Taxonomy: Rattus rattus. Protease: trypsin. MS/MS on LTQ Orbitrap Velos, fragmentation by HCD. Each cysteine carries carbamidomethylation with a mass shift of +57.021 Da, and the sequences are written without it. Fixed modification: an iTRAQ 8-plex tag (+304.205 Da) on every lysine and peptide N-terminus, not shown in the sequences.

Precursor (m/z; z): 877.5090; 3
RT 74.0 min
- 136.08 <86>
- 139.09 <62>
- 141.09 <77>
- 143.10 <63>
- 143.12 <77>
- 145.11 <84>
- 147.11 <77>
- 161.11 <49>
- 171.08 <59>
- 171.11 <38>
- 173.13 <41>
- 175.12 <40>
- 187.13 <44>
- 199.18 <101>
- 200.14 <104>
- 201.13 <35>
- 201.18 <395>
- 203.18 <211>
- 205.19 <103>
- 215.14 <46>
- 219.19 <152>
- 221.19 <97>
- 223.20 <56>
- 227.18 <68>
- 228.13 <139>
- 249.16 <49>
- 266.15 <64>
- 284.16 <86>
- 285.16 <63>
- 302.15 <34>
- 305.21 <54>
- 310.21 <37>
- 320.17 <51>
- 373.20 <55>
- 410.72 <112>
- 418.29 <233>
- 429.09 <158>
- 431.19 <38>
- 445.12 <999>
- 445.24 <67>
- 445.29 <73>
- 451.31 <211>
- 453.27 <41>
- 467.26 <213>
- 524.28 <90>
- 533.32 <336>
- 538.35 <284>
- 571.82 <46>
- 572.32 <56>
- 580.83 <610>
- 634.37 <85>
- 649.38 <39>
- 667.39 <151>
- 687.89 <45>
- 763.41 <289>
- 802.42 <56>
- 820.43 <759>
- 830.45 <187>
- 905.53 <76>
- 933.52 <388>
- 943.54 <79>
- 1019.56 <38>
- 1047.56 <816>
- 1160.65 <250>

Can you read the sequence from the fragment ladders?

For precursor m/z 877.5090 and charge 3+: neutral mass 2629.505 Da.

y ladder from the C-terminus, baseline water + proton = 19.018:
y1 451.31: +432.29 = K(+304.21)
y2 538.35: +87.04 = S
y3 667.39: +129.04 = E
y4 830.45: +163.06 = Y
y5 943.54: +113.09 = L/I
What remains between the final y ion and the whole peptide (MH+)? 1686.97 = a stretch of undetermined residues

b ions read from the N-terminal end; the starting point is a proton (1.007):
b1 418.29: +417.28 = L/I with the terminal +304.21
b2 533.32: +115.03 = D
b3 634.37: +101.05 = T
b4 763.41: +129.04 = E
b5 820.43: +57.02 = G
b6 933.52: +113.09 = L/I
b7 1047.56: +114.04 = N
b8 1160.65: +113.09 = L/I

Joining the ladders at b 1160.65 and y 943.54: 527.33 = a stretch of undetermined residues

These singly charged ions give only part of the sequence: LDTEGLNL[527.33]LYESK. Each L may be isoleucine.

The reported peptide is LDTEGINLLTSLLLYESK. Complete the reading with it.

LTSLL weighs 527.332, for the gap of 527.33.
Its calculated mass is 2629.504 Da, and the precursor gives 2629.505.

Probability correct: 99%
Assignments:
m/z 1047.56: b7
m/z 820.43: b5
m/z 933.52: b6
m/z 533.32: b2
m/z 763.41: b4
m/z 538.35: y2
m/z 1160.65: b8
m/z 418.29: b1
m/z 451.31: y1
m/z 830.45: y4
m/z 667.39: y3
m/z 228.13: IN internal
m/z 200.14: IN-CO internal
m/z 199.18: LL-CO internal
m/z 136.08: immonium Y
m/z 634.37: b3
m/z 943.54: y5
m/z 143.12: GI-CO internal
m/z 905.53: a6
m/z 227.18: LL internal
m/z 285.16: GIN internal
m/z 802.42: b5-H2O
m/z 305.21: cleaved tag
m/z 215.14: LT internal
m/z 173.13: SL-CO internal
m/z 649.38: y3-H2O
m/z 1019.56: a7
m/z 171.11: GI internal
m/z 201.13: SL internal